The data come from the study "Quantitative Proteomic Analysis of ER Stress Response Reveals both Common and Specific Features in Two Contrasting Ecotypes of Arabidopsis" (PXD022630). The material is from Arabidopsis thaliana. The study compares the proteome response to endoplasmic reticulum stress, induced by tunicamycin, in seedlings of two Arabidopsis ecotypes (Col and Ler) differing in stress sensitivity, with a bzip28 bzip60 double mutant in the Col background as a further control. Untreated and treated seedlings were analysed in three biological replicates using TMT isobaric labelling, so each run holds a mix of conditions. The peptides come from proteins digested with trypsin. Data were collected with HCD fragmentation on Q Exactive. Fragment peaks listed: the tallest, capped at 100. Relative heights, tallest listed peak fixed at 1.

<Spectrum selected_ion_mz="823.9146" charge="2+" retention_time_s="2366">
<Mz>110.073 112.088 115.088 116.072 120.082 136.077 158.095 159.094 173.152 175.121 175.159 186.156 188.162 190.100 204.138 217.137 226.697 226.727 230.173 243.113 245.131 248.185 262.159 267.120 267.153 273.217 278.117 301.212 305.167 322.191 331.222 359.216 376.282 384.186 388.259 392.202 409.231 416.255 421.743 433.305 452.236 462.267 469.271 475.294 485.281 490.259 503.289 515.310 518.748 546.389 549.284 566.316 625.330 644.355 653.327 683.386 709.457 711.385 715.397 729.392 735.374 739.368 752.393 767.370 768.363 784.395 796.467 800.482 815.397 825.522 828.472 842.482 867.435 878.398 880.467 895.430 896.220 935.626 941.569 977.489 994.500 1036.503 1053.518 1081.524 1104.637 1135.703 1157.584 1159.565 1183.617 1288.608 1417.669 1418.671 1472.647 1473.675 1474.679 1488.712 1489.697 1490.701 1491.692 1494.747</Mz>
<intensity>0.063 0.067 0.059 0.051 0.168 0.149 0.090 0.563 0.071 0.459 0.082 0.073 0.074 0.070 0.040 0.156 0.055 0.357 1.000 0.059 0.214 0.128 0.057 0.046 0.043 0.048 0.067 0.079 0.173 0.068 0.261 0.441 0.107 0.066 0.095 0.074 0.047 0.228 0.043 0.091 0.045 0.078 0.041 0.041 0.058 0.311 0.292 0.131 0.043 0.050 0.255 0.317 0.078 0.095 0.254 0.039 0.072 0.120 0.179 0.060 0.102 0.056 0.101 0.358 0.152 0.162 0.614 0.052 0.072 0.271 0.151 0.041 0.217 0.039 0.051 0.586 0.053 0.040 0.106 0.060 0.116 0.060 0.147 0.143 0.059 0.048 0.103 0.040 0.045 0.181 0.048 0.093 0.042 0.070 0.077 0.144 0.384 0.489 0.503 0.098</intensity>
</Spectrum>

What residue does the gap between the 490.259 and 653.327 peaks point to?
It works out to 163.068, which fits tyrosine (Y) (residue mass 163.063).

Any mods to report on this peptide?
Yes; a TMT 6/10/11-plex tag on the N-terminus.

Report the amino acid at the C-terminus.
Arginine, R.

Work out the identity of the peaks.
y1 175.121, y2 322.191, y4 566.316, y5 752.393, y6 880.467, y7 994.500, y9 1288.608, b1 359.216, b2 490.259, b3 653.327, b4 767.370, b5 895.430, b6 1081.524, y1-NH3 158.095, y2-NH3 305.167, y3-NH3 452.236, y4-NH3 549.284, y5-NH3 735.374, b5-NH3 878.398, a1 331.222, a2 462.267, a3 625.330, a4 739.368, a5 867.435, a6 1053.518, precursor-NH3++ 815.397, int PFF 392.202, R-NH3 immonium 112.088, F immonium 120.082, Y immonium 136.077, W immonium 159.094, intact tag 230.173, b4 isotope 768.363

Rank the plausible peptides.
[TMT6plex]-EMYNQWPFFR
Match confidence: 99%

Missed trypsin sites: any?
No, none.

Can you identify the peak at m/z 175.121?
Identity of m/z 175.121: y1 - the last residue (R), charge 1+.

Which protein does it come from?
Phosphoenolpyruvate carboxylase 2 (PPC2, Q5GM68), residues 807 to 816; the same sequence is also encoded elsewhere (other genes: 2).